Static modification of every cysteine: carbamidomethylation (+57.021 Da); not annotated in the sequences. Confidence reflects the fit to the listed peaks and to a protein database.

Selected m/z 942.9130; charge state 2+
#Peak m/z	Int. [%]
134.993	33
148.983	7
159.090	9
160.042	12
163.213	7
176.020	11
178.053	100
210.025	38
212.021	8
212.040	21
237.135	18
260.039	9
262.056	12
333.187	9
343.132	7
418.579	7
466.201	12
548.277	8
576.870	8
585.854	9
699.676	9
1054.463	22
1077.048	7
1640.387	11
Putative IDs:
1) VHDNPMHPDMYSQWK, 90%
Modifications: none; Elemental formula: C83H117N23O24S2; Precursor error: +1.7 ppm; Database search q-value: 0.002
Labelled peaks:
- y_2 +WK, 333.187
- y_4 +SQ, 548.277
- y_8, 1054.463
- b_2 +VH, 237.135
- b_4 +DN, 466.201
- immonium W, 159.090

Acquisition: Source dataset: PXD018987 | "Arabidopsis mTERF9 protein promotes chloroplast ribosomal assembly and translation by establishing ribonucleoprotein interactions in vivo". The origin of the sample is Arabidopsis thaliana. The study defines the in vivo protein interactome of the chloroplast mTERF9 protein in Arabidopsis by co-immunoprecipitation followed by mass spectrometry. Immunoprecipitates from the mTERF9 bait line are compared with wild-type controls, each in triplicate and each done in two conditions, coded as with and without (probably RNase treatment). The proteins had been digested by trypsin. Instrument | Q Exactive.